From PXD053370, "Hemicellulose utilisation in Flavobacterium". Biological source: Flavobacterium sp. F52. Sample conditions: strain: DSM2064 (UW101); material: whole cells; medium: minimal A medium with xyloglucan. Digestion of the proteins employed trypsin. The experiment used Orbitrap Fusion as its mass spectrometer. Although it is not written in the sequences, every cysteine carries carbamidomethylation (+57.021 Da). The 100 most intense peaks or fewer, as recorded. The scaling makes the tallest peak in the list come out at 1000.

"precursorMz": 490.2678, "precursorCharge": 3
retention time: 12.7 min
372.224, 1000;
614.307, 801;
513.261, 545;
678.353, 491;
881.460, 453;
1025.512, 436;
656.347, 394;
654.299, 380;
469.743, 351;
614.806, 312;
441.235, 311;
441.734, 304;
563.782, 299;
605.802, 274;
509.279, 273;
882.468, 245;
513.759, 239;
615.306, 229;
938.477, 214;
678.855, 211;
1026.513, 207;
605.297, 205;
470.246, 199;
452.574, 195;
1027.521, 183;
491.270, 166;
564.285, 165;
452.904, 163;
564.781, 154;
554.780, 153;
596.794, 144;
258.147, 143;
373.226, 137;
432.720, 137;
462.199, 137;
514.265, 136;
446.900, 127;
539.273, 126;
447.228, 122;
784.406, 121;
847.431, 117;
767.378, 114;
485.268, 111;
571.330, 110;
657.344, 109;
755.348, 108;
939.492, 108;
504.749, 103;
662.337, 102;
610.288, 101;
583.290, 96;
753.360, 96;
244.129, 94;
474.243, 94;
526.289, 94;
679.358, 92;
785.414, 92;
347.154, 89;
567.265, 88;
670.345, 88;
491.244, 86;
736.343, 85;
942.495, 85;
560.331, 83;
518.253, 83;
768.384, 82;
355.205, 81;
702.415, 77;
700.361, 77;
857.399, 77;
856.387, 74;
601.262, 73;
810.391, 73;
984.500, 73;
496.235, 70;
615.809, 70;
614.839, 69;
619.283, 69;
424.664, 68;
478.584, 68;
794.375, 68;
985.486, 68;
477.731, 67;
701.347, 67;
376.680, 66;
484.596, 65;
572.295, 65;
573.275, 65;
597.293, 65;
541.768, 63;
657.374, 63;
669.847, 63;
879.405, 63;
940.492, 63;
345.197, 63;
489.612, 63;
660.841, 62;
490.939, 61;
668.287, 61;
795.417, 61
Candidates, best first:
- IKTTSGPQFHPQK: confident
Mods: none
Chemical formula: C66H105N19O19
Precursor mass error: -1.3 ppm
Bond coverage: 10 of 12
Observed mass: 1467.782 Da
Order taken from the database: P11-K13
Fragment matches:
| m/z | ion |
|---|---|
| 258.147 | y2-17 |
| 347.154 | int(TTSG) |
| 372.224 | y3 |
| 373.226 | y3 iso1 |
| 432.720 | y7-17^2 |
| 441.235 | y7^2 |
| 441.734 | y7^2 iso1 |
| 452.574 | y12^3 |
| 452.904 | y12^3 iso1 |
| 469.743 | y8^2 |
| 470.246 | y8^2 iso1 |
| 484.596 | prec-17^3 |
| 491.270 | y4-18 |
| 504.749 | y9-17^2 |
| 509.279 | y4 |
| 513.261 | y9^2 |
| 513.759 | y9^2 iso1 |
| 514.265 | y9^2 iso2 |
| 554.780 | y10-18^2 |
| 563.782 | y10^2 |
| 564.285 | y10^2 iso1 |
| 564.781 | y10^2 iso2 |
| 605.297 | y11-18^2 |
| 605.802 | y11-17^2 |
| 614.307 | y11^2 |
| 614.806 | y11^2 iso1 |
| 615.306 | y11^2 iso2 |
| 615.809 | y11^2 iso3 |
| 656.347 | y5 |
| 669.847 | y12-17^2 |
| 670.345 | y12-17^2 iso1 |
| 678.353 | y12^2 |
| 678.855 | y12^2 iso1 |
| 679.358 | y12^2 iso2 |
| 767.378 | y6-17 |
| 768.384 | y6-17 iso1 |
| 784.406 | y6 |
| 785.414 | y6 iso1 |
| 881.460 | y7 |
| 882.468 | y7 iso1 |
| 938.477 | y8 |
| 942.495 | b9-18 |
| 1025.512 | y9 |
| 1026.513 | y9 iso1 |
| 1027.521 | y9 iso2 |